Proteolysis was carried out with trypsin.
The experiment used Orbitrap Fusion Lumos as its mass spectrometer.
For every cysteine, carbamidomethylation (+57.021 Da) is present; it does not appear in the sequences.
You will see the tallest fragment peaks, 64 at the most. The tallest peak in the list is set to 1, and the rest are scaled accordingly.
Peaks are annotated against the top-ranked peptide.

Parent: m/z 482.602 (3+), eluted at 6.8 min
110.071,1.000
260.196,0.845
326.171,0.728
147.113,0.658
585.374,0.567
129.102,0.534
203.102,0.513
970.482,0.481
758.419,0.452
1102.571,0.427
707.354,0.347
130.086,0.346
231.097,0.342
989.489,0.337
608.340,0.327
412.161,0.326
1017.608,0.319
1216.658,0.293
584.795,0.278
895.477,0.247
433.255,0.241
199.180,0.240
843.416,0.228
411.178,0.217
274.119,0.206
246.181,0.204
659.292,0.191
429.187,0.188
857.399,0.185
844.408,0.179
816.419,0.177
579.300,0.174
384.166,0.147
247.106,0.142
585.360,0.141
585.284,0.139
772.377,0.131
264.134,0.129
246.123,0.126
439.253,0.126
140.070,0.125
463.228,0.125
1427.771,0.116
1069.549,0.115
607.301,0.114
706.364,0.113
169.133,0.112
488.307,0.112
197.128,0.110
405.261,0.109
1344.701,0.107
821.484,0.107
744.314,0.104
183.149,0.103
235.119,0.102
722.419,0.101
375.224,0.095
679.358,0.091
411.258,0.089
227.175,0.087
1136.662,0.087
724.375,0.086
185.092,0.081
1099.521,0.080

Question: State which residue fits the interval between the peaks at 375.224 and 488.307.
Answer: A gap of 113.083 fits leucine or isoleucine (L/I), residue mass 113.084.

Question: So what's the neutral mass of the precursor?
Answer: In daltons, 1444.784, from (m/z − 1.00728) × 3.

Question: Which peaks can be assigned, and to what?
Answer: 147.113 y1 +K, 260.196 y2 +L, 375.224 y3 +D, 488.307 y4 +L, 585.360 y5 +P, 722.419 y6 +H, 821.484 y7 +V, 1017.608 y9 +PV, 429.187 b3 +QYH, 724.375 b6 +PVV, 129.102 y1-H2O, 130.086 y1-NH3, 1136.662 y10-H2O, 274.119 b2-H2O, 411.178 b3-H2O, 412.161 b3-NH3, 607.301 b5-H2O, 706.364 b6-H2O, 707.354 b6-NH3, 844.408 b7-NH3, 584.795 b10-H2O++, 585.284 b10-NH3++, 264.134 a2, 169.133 internal-PV-CO, 197.128 internal-PV, 235.119 internal-HP, 326.171 internal-PLD, 433.255 internal-HPVV, 439.253 internal-PLDL, 463.228 internal-HPLD, 110.071 H immonium

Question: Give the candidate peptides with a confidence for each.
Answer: {"QYHPVVHPLDLK": "99%"}

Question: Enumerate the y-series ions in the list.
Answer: y1, y2, y3, y4, y5, y6, y7 and y9.

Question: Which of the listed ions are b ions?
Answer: b3 and b6.